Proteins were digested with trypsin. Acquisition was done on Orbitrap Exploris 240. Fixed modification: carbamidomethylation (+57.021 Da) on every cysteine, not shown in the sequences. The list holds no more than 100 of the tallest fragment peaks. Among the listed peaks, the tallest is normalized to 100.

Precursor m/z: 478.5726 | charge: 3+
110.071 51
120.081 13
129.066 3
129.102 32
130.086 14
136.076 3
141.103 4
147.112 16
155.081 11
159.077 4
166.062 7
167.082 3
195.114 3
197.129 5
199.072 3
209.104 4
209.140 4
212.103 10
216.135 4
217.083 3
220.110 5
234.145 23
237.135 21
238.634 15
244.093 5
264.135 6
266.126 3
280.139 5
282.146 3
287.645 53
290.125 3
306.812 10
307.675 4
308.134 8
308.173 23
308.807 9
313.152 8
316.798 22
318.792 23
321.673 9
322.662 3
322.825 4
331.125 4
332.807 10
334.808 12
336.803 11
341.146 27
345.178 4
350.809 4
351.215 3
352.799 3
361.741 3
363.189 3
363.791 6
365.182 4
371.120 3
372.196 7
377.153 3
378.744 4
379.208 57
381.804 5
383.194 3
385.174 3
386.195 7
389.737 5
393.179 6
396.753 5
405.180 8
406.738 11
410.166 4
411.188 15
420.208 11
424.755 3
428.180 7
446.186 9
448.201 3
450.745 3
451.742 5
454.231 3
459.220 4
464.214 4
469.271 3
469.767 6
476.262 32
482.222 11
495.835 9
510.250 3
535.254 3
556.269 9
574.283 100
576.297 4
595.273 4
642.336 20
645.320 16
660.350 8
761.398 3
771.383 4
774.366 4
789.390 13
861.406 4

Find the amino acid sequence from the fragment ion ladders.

Precursor m/z 478.5726 at 3+ works out to 1432.696 Da neutral mass.

Reading from the C-terminal end, the y series starts at water plus a proton (19.018):
y1 147.112: +128.094 = K
y2 234.145: +87.033 = S
y3 363.189: +129.044 = E
y4 420.208: +57.019 = G
y6 574.283: +154.075 = perhaps G + P (order unknown)
y7 645.320: +71.037 = A
y8 774.366: +129.046 = E
Delta (MH+ - last y): 659.34 = a gap that this step does not resolve

b series (read from the N-terminus; start 1.007, a proton):
b2 237.135: +236.128 = perhaps H + V (order unknown)
b3 308.173: +71.038 = A
b4 379.208: +71.035 = A
b5 476.262: +97.054 = P
b7 660.350: +184.088 = perhaps P + S (order unknown)
b8 789.390: +129.040 = E

Combined: <gap 236.128>AAP<gap 184.088>EA<gap 154.075>GESK. These steps give only the mass of each gap.

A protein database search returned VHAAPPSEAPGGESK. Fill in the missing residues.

236.128: VH, 236.127 by calculation
184.088: PS, 184.085 by calculation
154.075: PG, 154.074 by calculation
Total: 1432.695 Da calculated, 1432.696 Da from the precursor.

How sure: 0.99
Peak labels: y6 574.28 | b4 379.21 | y6++ 287.65 | imm H 110.07 | b5 476.26 | y1-H2O 129.10 | PGGE internal 341.15 | y2 234.15 | b3 308.17 | b2 237.14 | b7-H2O 642.34 | y1 147.11 | y7 645.32 | PPSE internal 411.19 | b5++ 238.63 | y1-NH3 130.09 | b8 789.39 | y4 420.21 | PG internal 155.08 | PPSEA internal 482.22 | PGG internal 212.10 | b7-H2O++ 321.67 | y6-H2O 556.27 | b7 660.35 | PGGES internal 428.18 | b8-H2O++ 386.20 | PPS-H2O internal 264.14 | GGE internal 244.09 | HAA internal 280.14 | HA internal 209.10 | y3-H2O 345.18 | y2-H2O 216.14 | y8 774.37 | a2 209.14 | GGES internal 331.13 | b8-H2O 771.38 | y5-H2O 459.22 | PPS internal 282.15 | SE internal 217.08 | PSEA internal 385.17 | PP internal 195.11 | y3 363.19 | a8 761.40 | SE-H2O internal 199.07 | a4 351.22